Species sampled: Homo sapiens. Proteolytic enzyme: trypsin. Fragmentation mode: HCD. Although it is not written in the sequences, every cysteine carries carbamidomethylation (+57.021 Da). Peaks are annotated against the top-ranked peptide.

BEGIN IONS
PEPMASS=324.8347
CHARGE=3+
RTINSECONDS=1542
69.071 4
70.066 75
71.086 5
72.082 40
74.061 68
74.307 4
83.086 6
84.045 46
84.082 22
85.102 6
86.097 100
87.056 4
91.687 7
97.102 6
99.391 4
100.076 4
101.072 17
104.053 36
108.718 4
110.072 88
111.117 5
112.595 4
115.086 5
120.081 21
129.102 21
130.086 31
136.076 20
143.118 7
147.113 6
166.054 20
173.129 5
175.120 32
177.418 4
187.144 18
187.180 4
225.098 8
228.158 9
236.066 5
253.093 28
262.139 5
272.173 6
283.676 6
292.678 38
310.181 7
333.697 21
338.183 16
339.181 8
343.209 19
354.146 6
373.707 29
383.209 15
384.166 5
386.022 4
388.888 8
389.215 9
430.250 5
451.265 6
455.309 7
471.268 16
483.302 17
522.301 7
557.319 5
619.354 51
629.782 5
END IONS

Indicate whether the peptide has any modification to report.
The answer is no.

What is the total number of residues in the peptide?
Residue count: 8.

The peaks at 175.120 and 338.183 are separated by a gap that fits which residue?
A residue mass of 163.063, that of tyrosine (Y), matches the observed gap of 163.063.

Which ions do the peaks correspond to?
175.12 y(1), 338.18 y(2), 451.27 y(3), 522.30 y(4), 619.35 y(5), 310.18 y(5)(2+), 354.15 b(3), 74.06 a(1), 225.10 internal DH-CO, 253.09 internal DH, 70.07 Imm-P, 86.10 Imm-L/I, 110.07 Imm-H, 136.08 Imm-Y

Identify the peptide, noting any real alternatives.
TDHPALYR 95%

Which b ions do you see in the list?
b3.